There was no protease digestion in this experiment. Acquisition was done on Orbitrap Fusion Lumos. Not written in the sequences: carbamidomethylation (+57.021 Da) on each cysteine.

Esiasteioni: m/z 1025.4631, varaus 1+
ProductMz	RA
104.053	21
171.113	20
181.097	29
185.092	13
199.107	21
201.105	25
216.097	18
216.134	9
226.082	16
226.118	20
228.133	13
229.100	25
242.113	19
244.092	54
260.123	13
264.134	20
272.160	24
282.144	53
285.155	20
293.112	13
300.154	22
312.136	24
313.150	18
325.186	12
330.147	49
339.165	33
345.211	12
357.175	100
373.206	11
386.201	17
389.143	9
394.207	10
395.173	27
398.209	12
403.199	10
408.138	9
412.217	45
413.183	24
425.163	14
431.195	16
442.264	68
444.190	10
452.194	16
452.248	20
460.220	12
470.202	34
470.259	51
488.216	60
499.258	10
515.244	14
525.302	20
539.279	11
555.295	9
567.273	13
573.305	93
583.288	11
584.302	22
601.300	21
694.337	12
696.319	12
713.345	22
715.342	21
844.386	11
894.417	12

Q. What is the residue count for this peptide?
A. A total of 9 residues.

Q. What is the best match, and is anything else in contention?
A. MPTTGINEY [very high]

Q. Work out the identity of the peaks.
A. y3 = 425.16; y6 = 696.32; y8 = 894.42; b2 = 229.10; b3 = 330.15; b4 = 431.20; b5 = 488.22; b6 = 601.30; b7 = 715.34; b8 = 844.39; y2-H2O = 293.11; b4-H2O = 413.18; b5-H2O = 470.20; b6-H2O = 583.29; a2 = 201.11; a4 = 403.20; a5 = 460.22; a6 = 573.31; internal TTG-H2O = 242.11; internal TTG = 260.12; internal TGI = 272.16; internal PTT-H2O = 282.14; internal GIN = 285.16; internal PTT = 300.15; internal INE-H2O = 339.17; internal INE = 357.18; internal TTGI = 373.21; internal TGIN = 386.20; internal PTTGI = 470.26; internal PTTGIN = 584.30; imm. M = 104.05

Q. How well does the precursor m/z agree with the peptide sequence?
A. The theoretical m/z is 1025.4608, which gives an error of +2.2 ppm.